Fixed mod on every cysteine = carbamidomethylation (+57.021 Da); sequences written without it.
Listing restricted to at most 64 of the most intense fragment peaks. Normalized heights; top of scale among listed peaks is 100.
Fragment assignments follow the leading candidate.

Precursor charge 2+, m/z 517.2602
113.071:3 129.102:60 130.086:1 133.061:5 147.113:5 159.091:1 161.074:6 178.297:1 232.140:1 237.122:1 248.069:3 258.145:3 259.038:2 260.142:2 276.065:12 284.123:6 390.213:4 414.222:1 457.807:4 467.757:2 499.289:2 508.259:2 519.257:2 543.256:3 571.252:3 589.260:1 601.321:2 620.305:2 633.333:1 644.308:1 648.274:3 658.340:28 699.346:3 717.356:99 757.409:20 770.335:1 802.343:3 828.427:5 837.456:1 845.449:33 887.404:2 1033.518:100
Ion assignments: 129.102 [y1-H2O], 130.086 [y1-NH3], 147.113 [y1], 159.091 [Imm-W], 161.074 [a2], 390.213 [y3], 414.222 [b4], 508.259 [precursor-H2O^2], 519.257 [y4], 571.252 [internal PTEGW], 620.305 [y5], 644.308 [b6], 699.346 [y6-H2O], 717.356 [y6], 828.427 [y7-NH3], 845.449 [y7], 887.404 [b8], 1033.518 [precursor]
What it could be: {"GMKPTEGWK": "firm"}
Modifications: none
Calculated mass: 1032.5063 Da
Precursor mass error: -0.4 ppm
Share of listed intensity explained: 75%
Cleavages seen: 6 of 8
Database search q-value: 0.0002
Measured neutral mass: 1032.506 Da

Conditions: The material is from Homo sapiens. Affinity purification-mass spectrometry of Twin-Strep-tagged PD-1 expressed in Jurkat T cells to define the PD-1 interactome after contact with Raji B cells, with or without PD-L1 and the superantigen SEE. Cells were lysed before or 2 and 5 min after contact, with untagged PD-1 Jurkat cells as specificity controls, in three biological replicates. The runs here are peak lists from data-dependent runs used for spectral library building. Sample details: strain: Jurkat T cells with Raji B cells; material: cell lysate; extract: Strep-Tactin affinity purification of PD-1 complexes. The protease used was trypsin. Mass spectrometer: Orbitrap Fusion Lumos. These are deconvoluted peaks, so an ion of higher charge, the precursor included, can appear at its 1+ m/z.